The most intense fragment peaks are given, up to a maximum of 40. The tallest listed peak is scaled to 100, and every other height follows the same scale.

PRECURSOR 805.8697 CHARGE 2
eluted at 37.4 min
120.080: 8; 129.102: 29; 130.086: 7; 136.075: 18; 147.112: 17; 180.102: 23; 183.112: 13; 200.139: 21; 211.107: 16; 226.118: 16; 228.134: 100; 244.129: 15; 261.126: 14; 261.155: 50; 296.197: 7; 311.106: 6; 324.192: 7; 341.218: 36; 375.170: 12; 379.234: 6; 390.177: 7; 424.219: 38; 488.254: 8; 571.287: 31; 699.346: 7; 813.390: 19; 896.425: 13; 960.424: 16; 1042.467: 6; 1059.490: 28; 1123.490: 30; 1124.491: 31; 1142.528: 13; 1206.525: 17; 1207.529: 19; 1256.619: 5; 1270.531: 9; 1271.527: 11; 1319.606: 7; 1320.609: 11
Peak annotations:
immonium F	120.080
y1-18	129.102
y1-17	130.086
immonium Y	136.075
y1	147.112
a2	200.139
b2-17	211.107
b2	228.134
y2-17	244.129
LM(ox) internal	261.126
y2	261.155
M(ox)Y internal	311.106
b3-17	324.192
b3	341.218
NLM(ox) internal	375.170
NQF internal	390.177
y3	424.219
b4	488.254
y4	571.287
y5	699.346
y6	813.390
y7-64	896.425
y7	960.424
y8-64	1059.490
y8	1123.490
y8 13C	1124.491
y9-64	1206.525
y9-64 13C	1207.529
y9	1270.531
y9 13C	1271.527
y10-64	1319.606
Best match: LNLM(ox)YM(ox)NQFYNK
Certainty: very high, 99%
Formula: C72H107N17O21S2
Calculated mass: 1609.7269 Da
Share of listed intensity explained: 86%
Stretches of unproven order: L1-N2

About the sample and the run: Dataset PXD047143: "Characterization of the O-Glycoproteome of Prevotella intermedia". The sample is from Prevotella intermedia ATCC 25611 = DSM 20706. The sample: strain: ATCC 25611. Digested with trypsin. Mass spectrometer used: Orbitrap Fusion Lumos.